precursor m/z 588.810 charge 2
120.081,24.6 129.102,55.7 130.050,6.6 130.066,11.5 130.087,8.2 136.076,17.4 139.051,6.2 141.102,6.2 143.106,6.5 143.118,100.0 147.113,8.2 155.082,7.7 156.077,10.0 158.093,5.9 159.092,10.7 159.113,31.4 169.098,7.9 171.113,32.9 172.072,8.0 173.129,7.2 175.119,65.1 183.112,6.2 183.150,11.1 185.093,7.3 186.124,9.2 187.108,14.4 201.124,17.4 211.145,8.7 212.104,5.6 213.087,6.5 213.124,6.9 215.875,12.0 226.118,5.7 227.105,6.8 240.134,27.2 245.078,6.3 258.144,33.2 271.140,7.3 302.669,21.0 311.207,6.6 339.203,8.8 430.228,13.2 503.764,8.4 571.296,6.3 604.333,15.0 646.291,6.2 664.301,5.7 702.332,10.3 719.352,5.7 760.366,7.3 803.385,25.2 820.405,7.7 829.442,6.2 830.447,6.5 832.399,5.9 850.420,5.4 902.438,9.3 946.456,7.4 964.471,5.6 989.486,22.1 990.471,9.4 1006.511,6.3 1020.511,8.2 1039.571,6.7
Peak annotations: 175.119: y1 +R | 604.333: y4 +SWR | 719.352: y5 +D | 820.405: y6 +T | 1006.511: y8 +SV | 503.764: y8²⁺ | 171.113: b2 +GI | 258.144: b3 +S | 158.093: y1-NH3 | 702.332: y5-NH3 | 803.385: y6-NH3 | 902.438: y7-NH3 | 989.486: y8-NH3 | 240.134: b3-H2O | 339.203: b4-H2O | 143.118: a2 | 159.113: internal-SV-CO | 169.098: internal-SV-H2O | 173.129: internal-IS-CO | 183.112: internal-IS-H2O | 187.108: internal-SV | 201.124: internal-IS | 159.092: imm(W)
Possible peptides:
1) GISVTDSWRR: 0.99
Formula: C50H81N17O16
Backbone bonds with an ion: 6 of 9
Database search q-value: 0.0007

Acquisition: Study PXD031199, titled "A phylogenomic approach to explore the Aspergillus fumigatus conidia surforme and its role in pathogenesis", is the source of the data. Recorded for this sample: material: conidial surface peptides (trypsin shaving); medium: potato dextrose agar. The digesting enzyme was trypsin. Instrument used: Q Exactive HF.